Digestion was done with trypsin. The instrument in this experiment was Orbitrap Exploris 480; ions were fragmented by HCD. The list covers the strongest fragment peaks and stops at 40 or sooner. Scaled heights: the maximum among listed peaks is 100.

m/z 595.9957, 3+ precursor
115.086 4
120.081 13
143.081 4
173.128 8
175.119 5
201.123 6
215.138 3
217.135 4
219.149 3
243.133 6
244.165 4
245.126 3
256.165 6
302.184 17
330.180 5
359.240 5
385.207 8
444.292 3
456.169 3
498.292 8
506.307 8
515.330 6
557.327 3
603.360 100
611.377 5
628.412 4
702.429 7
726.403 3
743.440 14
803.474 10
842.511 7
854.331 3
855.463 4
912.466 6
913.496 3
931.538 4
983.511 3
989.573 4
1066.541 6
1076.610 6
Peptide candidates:
* AAIELLDEGATVPFIAR, firm
Elemental formula: C81H132N20O25
Mass error: -1.1 ppm
Intensity explained: 77%
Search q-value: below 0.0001
Observed mass: 1784.965 Da
Residues the ladder does not order: I15-A16
Assigned peaks: a2+ 115.086, F immonium 120.081, b2+ 143.081, TV-CO internal 173.128, y1+ 175.119, TV internal 201.123, IE-CO internal 215.138, PF-CO internal 217.135, IE internal 243.133, PF internal 245.126, b3+ 256.165, y5++ 302.184, y3+ 359.240, b4+ 385.207, b5+ 498.292, y4+ 506.307, y5+ 603.360, b6+ 611.377, y6+ 702.429, b7+ 726.403, y7+ 803.474, b9+ 912.466, y9+ 931.538, b10+ 983.511, b11-H2O+ 1066.541